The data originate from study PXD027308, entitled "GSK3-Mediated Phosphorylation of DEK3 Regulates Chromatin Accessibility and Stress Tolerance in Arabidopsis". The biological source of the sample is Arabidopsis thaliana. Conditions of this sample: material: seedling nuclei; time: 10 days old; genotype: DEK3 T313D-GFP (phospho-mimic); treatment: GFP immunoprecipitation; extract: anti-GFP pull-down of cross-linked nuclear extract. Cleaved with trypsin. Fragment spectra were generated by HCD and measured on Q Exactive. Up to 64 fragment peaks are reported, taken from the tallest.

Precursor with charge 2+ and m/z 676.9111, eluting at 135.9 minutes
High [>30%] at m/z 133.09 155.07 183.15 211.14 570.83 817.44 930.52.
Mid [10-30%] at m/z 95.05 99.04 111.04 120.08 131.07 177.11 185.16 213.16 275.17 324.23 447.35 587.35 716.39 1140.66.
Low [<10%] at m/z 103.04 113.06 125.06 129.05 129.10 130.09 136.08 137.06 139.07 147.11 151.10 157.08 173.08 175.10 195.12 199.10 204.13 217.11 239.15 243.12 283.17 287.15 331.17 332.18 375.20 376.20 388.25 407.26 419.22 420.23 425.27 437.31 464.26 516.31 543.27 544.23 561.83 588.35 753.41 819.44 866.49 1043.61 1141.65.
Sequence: LVPLLTEAGAIAGK
Confidence: secure, 99%
Chemical formula: C62H109N15O18
Precursor error: +0.1 ppm
Bonds covered: 11 of 13
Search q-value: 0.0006
Source protein: Glutaredoxin-C2 (GRXC2, Q9FNE2)
Position in protein: 92-105
Protein's organism: Arabidopsis thaliana
Measured neutral mass: 1351.808 Da
Peak annotations: 930.52 = y10, 570.83 = y12 2+, 817.44 = y9, 185.16 = a2, 324.23 = int PLL, 587.35 = y7, 716.39 = y8, 213.16 = b2, 275.17 = y3, 1140.66 = y12, 129.10 = y1-H2O, 1043.61 = y11, 561.83 = y12-H2O 2+, 516.31 = y6, 204.13 = y2, 425.27 = int PLLT, 147.11 = y1, 388.25 = y4, 130.09 = y1-NH3